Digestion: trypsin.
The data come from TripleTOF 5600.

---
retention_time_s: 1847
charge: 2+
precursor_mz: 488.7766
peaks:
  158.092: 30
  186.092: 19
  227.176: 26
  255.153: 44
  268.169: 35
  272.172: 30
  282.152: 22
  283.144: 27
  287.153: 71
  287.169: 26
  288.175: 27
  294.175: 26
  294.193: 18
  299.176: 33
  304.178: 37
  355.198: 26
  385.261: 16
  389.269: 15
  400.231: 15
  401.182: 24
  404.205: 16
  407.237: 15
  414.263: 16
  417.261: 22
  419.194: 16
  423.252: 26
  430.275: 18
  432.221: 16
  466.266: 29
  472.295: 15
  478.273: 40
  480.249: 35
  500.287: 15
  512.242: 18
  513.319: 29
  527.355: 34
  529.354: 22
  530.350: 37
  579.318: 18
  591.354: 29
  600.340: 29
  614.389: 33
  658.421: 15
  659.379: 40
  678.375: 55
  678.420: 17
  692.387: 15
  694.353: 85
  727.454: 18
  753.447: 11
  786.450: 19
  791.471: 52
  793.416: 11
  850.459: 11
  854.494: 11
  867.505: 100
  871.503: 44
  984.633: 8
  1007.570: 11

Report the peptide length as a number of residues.
Number of residues: 9.

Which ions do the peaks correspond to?
407.24 = y_3 +M[+15.9949]LK, 478.27 = y_4 +A, 591.35 = y_5 +L, 678.38 = y_6 +S, 791.47 = y_7 +L, 299.18 = b_3 +NAL, 527.36 = y_5-64, 614.39 = y_6-64, 423.25 = y_8-17^2, 158.09 = a_2

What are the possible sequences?
NALSLAM[+15.9949]LK
Reliability: 99%

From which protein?
Enoyl-CoA hydratase domain-containing protein 3, mitochondrial (Echdc3, Q9D7J9), residues 68 to 76.

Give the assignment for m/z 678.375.
Identity of m/z 678.375: y_6 - the last 6 residues (SLAMLK), charge 1+.

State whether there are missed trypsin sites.
Missed sites: 0.

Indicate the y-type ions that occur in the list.
y3, y4, y5, y6 and y7.